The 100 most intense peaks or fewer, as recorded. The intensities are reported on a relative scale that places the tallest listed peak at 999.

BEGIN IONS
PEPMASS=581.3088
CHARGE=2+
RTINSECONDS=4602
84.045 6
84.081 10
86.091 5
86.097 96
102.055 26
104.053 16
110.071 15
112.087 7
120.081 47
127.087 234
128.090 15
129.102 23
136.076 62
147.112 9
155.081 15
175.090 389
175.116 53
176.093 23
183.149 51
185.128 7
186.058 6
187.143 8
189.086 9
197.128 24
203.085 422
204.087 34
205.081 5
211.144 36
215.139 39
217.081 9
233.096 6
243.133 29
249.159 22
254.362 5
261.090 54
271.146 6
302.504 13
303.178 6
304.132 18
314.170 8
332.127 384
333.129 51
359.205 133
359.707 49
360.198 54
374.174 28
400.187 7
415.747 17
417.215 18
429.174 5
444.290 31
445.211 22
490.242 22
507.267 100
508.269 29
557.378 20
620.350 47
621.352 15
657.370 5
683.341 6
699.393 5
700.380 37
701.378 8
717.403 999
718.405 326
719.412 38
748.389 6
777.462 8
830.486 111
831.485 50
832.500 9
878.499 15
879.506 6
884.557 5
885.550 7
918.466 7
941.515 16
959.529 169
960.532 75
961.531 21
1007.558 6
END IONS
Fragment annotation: 84.045 -> imm(E-H2O); 86.097 -> imm(L/I); 102.055 -> imm(E); 104.053 -> imm(M); 112.087 -> imm(R-NH3); 120.081 -> imm(F); 175.090 -> a2+; 175.116 -> y1+; 176.093 -> a2+ isotope; 183.149 -> internal-LP-CO; 203.085 -> b2+; 204.087 -> b2+ isotope; 211.144 -> internal-LP; 215.139 -> internal-EL-CO; 233.096 -> internal-ME-CO; 243.133 -> internal-EL; 261.090 -> internal-ME; 303.178 -> y2+; 304.132 -> a3+; 332.127 -> b3+; 333.129 -> b3+ isotope; 359.205 -> y6++; 359.707 -> y6++ isotope; 360.198 -> y3+; 374.174 -> internal-MEL; 415.747 -> y7++; 417.215 -> a4+; 445.211 -> b4+; 490.242 -> y4-NH3+; 507.267 -> y4+; 508.269 -> y4+ isotope; 620.350 -> y5+; 621.352 -> y5+ isotope; 700.380 -> y6-NH3+; 701.378 -> y6-NH3+ isotope; 717.403 -> y6+; 718.405 -> y6+ isotope; 719.412 -> y6+ 2nd isotope; 830.486 -> y7+; 831.485 -> y7+ isotope; 941.515 -> y8-H2O+; 959.529 -> y8+; 960.532 -> y8+ isotope; 961.531 -> y8+ 2nd isotope
Putative peptide: AMELPIFGQR
Assignment confidence: 99%
Also possible: none in contention
Formula: C52H84N14O14S
Matched intensity: 86%
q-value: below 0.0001
Source protein: Uncharacterized protein (A0A7M7TCF4)
Protein's organism: Nasonia vitripennis

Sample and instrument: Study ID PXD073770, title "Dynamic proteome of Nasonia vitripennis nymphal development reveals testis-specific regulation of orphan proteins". Sampled organism(s): Nasonia vitripennis. Peptides were generated by digestion with trypsin. The instrument was Q Exactive HF.